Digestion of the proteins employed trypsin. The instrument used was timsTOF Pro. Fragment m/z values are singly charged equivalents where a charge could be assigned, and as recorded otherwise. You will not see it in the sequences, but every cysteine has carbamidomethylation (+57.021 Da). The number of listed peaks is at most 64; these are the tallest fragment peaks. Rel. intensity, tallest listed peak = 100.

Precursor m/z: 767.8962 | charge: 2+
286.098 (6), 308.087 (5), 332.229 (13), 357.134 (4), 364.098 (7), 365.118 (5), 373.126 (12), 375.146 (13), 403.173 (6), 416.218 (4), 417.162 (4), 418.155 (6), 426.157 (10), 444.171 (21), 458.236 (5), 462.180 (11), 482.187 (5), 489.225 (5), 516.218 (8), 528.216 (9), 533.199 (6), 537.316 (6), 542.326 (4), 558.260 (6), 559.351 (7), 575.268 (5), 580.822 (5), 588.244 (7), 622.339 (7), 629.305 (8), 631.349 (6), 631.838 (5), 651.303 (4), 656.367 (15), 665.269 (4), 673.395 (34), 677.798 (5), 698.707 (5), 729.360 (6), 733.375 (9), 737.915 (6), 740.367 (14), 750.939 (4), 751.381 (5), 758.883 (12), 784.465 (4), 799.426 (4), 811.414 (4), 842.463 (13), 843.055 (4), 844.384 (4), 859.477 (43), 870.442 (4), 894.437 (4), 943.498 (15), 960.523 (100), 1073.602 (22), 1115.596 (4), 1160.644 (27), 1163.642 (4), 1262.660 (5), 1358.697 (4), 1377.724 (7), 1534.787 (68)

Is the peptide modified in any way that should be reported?
None to report.

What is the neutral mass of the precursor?
Subtract 1.00728 from the m/z and multiply the result by 2: 1533.778 Da.

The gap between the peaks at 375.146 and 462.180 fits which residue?
The match is serine (S): gap 87.034, residue mass 87.032.

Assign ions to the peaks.
y3 +KGK 332.229, y5 +NL 559.351, y6 +N 673.395, y7 +W 859.477, y8 +T 960.523, y9 +I 1073.602, y9(2+) 537.316, y10 +S 1160.644, y10(2+) 580.822, y11(2+) +T 631.349, b4 375.146, b5 +S 462.180, b6 +I 575.268, y5-NH3 542.326, y6-NH3 656.367, y7-NH3 842.463, y8-NH3 943.498, y11-H2O(2+) 622.339, y12-H2O 1358.697, b4-H2O 357.134, b5-H2O 444.171, b8-H2O 844.384, precursor-H2O(2+) 758.883, precursor 1534.787, int TWNN 516.218

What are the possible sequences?
- ASDTSITWNNLKGK - 0.99